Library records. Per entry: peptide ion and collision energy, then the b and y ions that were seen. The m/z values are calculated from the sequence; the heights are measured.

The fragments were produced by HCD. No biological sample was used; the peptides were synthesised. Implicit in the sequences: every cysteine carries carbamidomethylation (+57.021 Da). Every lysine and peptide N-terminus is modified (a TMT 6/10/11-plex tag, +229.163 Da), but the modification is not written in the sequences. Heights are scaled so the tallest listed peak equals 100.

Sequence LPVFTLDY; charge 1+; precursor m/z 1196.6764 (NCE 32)
297.108	3	y2
343.254	100	b1
410.192	2	y3
440.307	13	b2
511.240	1	y4
539.375	36	b3
658.308	2	y5
686.444	24	b4
787.492	19	b5
854.429	7	y7
900.576	5	b6
1015.603	11	b7

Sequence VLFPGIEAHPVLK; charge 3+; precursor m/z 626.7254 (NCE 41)
329.239	31	b1
343.244	6	y4^2
376.276	45	y1
411.774	2	y5^2
442.323	53	b2
489.360	65	y2
588.428	24	y3
589.391	82	b3
597.348	2	b9^2
645.393	2	y10^2
685.481	100	y4
743.465	56	b5
822.540	2	y5
856.549	16	b6
893.577	1	y6
985.592	24	b7
1056.629	14	b8
1289.778	1	y10

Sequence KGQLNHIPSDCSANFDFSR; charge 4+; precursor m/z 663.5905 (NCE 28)
175.119	4	y1
262.151	2	y2
379.570	23	b6^3
409.219	7	y3
417.264	10	b7^3
478.626	2	b9^3
500.321	20	b5^2
516.968	8	b10^3
524.246	6	y4
568.851	100	b6^2
570.312	4	b11^3
599.322	6	b12^3
623.001	2	b13^3
625.393	64	b7^2
661.016	4	b14^3
671.315	7	y5
701.788	46	y12^2
758.330	2	y13^2
774.949	2	b10^2
785.358	10	y6
856.395	5	y7
933.998	1	b13^2
943.427	7	y8
999.635	1	b5
1103.458	4	y9
1218.484	3	y10
1305.516	2	y11
1402.569	10	y12

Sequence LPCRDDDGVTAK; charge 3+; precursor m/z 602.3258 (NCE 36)
274.684	1	y3^2
343.254	35	b1
376.276	23	y1
378.723	4	b4^2
436.237	12	b5^2
447.313	22	y2
493.750	45	b6^2
548.361	39	y3
551.263	100	b7^2
579.774	10	b8^2
600.338	7	b3
603.320	2	y9^2
629.308	8	b9^2
647.429	6	y4
679.832	7	b10^2
704.450	52	y5
715.351	3	b11^2
731.862	54	y11^2
819.477	16	y6
871.466	1	b5
934.504	4	y7
986.493	2	b6
1049.531	2	y8
1101.520	5	b7
1158.541	1	b8
1257.609	2	b9

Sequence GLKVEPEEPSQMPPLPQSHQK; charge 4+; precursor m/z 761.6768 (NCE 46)
287.192	9	b1
321.200	9	y3^2
364.716	4	y4^2
376.276	52	y1
379.270	17	b3^2
400.276	9	b2
428.805	18	b4^2
477.272	14	y6^2
493.326	86	b5^2
504.334	47	y2
541.852	10	b6^2
582.340	2	y8^2
606.374	67	b7^2
630.867	5	y9^2
641.393	19	y3
670.895	100	b8^2
719.421	13	b9^2
728.425	22	y4
757.534	15	b3
762.937	14	b10^2
826.967	11	b11^2
892.487	2	b12^2
953.537	23	y6
985.645	23	b5
1066.621	3	y7
1163.673	2	y8
1211.740	4	b7
1260.726	3	y9
1340.783	6	b8

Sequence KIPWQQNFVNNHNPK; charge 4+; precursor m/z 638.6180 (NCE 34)
237.168	2	y2^2
294.218	10	b1^2
318.177	1	y6^3
350.760	15	b2^2
362.719	3	y4^2
376.276	29	y1
399.286	2	b3^2
473.328	100	y2
492.326	12	b4^2
556.355	21	b5^2
587.371	10	y3
587.428	10	b1
620.384	21	b6^2
655.700	2	b12^3
677.406	48	b7^2
693.714	3	b13^3
700.512	14	b2
724.430	3	y4
750.940	31	b8^2
800.474	13	b9^2
838.473	1	y5
857.496	13	b10^2
914.517	9	b11^2
952.516	2	y6
983.047	1	b12^2
983.644	2	b4
1051.585	1	y7
1111.703	4	b5
1239.761	2	b6
1353.804	1	b7

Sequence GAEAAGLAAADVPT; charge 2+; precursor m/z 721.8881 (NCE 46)
120.066	1	y1
217.118	52	y2
287.192	5	b1
358.229	6	b2
487.271	23	b3
558.308	25	b4
629.346	20	b5
686.367	100	b6
799.451	21	b7
870.488	9	b8
941.525	3	b9
1127.589	4	b11

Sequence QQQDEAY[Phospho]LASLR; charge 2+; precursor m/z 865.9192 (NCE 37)
175.119	93	y1
288.203	21	y2
358.229	100	b1
375.235	26	y3
446.272	17	y4
486.287	40	b2
559.356	13	y5
614.346	25	b3
729.373	67	b4
802.386	7	y6
858.415	37	b5
873.423	25	y7
929.453	46	b6
1002.466	16	y8
1117.493	13	y9
1172.482	26	b7
1285.566	9	b8
1356.603	24	b9
1443.635	2	b10
1556.719	10	b11

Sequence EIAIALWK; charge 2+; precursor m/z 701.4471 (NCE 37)
359.213	85	b1
376.276	59	y1
472.297	57	b2
543.334	100	b3
562.355	71	y2
656.418	69	b4
675.439	47	y3
727.455	85	b5
746.476	70	y4
840.539	54	b6
859.560	30	y5
930.597	38	y6
1026.619	9	b7
1043.682	23	y7

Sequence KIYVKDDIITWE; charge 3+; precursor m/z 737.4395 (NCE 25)
148.060	12	y1
294.218	6	b1^2
334.140	65	y2
350.760	8	b2^2
432.291	6	b3^2
435.187	37	y3
481.826	9	b4^2
548.271	11	y4
660.455	8	b5^2
661.356	9	y5
717.968	42	b6^2
775.482	49	b7^2
832.023	40	b8^2
888.566	100	b9^2
939.089	88	b10^2
1032.129	6	b11^2

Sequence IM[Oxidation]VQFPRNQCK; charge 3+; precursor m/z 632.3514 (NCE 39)
343.254	100	b1
376.276	89	y1
490.290	33	b2
516.285	41	y6^2
536.306	62	y2
589.358	24	b3
589.819	27	y7^2
653.848	27	y8^2
664.365	33	y3
703.382	59	y9^2
717.417	32	b4
778.408	47	y4
864.485	11	b5
1519.771	15	b10